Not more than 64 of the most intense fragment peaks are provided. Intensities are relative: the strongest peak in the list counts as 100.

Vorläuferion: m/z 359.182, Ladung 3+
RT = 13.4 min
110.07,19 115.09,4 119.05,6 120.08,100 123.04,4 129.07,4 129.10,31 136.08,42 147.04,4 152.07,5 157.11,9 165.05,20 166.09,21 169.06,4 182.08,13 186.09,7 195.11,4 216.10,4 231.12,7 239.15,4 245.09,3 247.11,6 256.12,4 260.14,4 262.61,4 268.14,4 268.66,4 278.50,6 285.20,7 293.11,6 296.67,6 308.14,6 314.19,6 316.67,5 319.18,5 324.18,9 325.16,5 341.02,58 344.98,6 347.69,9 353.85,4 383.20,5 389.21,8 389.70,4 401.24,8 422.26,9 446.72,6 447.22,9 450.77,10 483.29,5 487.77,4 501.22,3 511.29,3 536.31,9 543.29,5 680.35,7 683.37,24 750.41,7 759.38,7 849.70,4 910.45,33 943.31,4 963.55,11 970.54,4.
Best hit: RKHNTGTDF, secure
PTMs: none; Elemental formula: C45H70N16O15; Theoretical neutral mass: 1074.5207 Da; Bond coverage: 6 of 8; Protein's organism: Homo sapiens; Order not shown by the fragments: R1-K2, T7-D8
Peak identities:
166.09	y1
285.20	b2
422.26	b3
536.31	b4
268.66	b4^2+
319.18	b5^2+
347.69	b6^2+
910.45	b8
260.14	b4-NH3^2+
389.21	b7-H2O^2+
389.70	b7-NH3^2+
446.72	b8-H2O^2+
110.07	Imm-H
120.08	Imm-F

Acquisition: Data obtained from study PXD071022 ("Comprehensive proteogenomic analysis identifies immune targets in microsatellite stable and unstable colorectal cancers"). The biological source of the sample is Homo sapiens. Experimental condition: material: primary tumor tissue (colon); clinical group: colorectal adenocarcinoma; extract: HLA class I peptides (W6/32 immunoprecipitation). The peptides were measured without protease digestion. Run on Orbitrap Ascend.